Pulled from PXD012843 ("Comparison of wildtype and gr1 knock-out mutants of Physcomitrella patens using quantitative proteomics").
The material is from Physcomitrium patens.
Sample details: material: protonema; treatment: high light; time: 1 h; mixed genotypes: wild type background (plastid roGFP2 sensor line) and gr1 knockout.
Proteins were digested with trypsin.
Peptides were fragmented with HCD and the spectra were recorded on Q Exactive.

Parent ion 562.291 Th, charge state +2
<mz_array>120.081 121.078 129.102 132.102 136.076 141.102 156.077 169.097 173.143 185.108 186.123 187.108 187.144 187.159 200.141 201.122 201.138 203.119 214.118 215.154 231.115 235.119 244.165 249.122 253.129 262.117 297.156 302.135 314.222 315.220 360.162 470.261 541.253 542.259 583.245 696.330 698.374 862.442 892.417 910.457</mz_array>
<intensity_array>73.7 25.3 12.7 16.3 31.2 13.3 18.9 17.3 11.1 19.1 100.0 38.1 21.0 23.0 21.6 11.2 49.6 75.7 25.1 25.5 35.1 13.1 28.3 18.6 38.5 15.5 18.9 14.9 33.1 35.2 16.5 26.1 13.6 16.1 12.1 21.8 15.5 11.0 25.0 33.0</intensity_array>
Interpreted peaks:
y1	156.077
y2	253.129
y5	583.245
y6	696.330
y8	910.457
b2	214.118
y2-H2O	235.119
b3-H2O	297.156
a2	186.123
internal ILDQ	470.261
Potential peptides:
1) NVTILDQSPH	secure, 99%
Mods: none; Formula: C48H78N14O17; Theoretical neutral mass: 1122.5669 Da; Share of listed intensity explained: 29%; Bond coverage: 5 of 9; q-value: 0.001; Termini: one end was not made by the enzyme; Order not fixed by the main ion series: N1-V2, T3-I4, D6-S8